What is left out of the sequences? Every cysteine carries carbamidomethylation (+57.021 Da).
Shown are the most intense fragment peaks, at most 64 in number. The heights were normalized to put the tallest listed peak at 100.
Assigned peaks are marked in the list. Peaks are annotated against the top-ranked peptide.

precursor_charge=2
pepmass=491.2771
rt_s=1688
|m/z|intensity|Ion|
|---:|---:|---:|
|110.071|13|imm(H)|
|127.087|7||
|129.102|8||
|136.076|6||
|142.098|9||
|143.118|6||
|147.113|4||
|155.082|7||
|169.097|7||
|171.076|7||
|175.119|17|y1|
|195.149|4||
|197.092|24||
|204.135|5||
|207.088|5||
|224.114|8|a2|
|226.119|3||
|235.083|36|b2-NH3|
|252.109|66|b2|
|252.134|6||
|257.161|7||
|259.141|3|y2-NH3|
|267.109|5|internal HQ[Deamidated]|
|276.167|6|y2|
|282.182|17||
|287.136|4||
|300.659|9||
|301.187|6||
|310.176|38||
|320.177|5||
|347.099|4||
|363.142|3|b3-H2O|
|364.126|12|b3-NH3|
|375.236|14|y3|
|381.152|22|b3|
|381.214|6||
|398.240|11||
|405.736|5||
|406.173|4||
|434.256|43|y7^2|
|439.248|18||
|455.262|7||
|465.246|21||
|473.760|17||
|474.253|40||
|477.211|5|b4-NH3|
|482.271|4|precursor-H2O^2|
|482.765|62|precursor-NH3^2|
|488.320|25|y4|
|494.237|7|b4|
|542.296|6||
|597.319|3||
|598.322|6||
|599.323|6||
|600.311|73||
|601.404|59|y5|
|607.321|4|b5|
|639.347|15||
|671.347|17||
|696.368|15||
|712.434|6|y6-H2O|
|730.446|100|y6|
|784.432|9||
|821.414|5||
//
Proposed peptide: NHQ[Deamidated]LIVTR
Estimated probability: 0.99
PTMs: deamidation on Q3
Molecular formula: C42H72N14O13
Theoretical neutral mass: 980.5403 Da
Backbone bonds with an ion: 7 of 7
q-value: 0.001
From protein: Inter-alpha-trypsin inhibitor heavy chain H3 (ITIH3, Q06033)
Precursor neutral mass: 980.540 Da
Order not shown by the fragments: none

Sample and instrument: Source species: Homo sapiens. Digestion was done with trypsin. Acquired on Orbitrap Fusion Lumos with HCD.